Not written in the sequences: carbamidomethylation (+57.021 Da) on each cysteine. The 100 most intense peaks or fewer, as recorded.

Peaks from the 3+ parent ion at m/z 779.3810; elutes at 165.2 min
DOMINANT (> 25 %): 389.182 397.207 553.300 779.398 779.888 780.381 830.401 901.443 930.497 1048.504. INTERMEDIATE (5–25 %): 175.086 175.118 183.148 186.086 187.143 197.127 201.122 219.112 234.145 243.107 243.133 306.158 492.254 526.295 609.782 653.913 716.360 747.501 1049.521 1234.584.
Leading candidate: IGINQPYQSTWFANYGVYSK
Confidence: fairly confident
Chemical formula: C110H154N26O31; Precursor error: -2.6 ppm; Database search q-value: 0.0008; Observed mass: 2335.121 Da; Order taken from the database: I1-Q5, P6-T10, G16-V17, S19-K20
Fragment matches:
y2: 234.145
y3: 397.207
y5: 553.300
y6: 716.360
y7: 830.401
y8: 901.443
y9: 1048.504
y10: 1234.584
b5: 526.295
int(AN): 186.086
int(FA): 219.112
int(NQ): 243.107
int(QPY): 389.182

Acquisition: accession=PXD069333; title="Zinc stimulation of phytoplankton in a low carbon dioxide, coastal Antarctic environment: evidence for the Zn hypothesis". Shipboard incubation experiments with natural coastal Antarctic phytoplankton communities tested whether zinc, iron and vitamin B12 limit growth. Seawater was amended with iron, zinc, B12, combinations, or the iron chelator desferrioxamine B, and the biomass was analysed by metaproteomics to detect zinc and iron stress proteins. Conditions of this sample: organism: marine phytoplankton community (marine metagenome); material: seawater particulate biomass on GFF filter; setting: coastal Antarctic surface ocean, shipboard incubation; treatment: zinc. Cleaved with trypsin. The spectra were recorded on Orbitrap Fusion.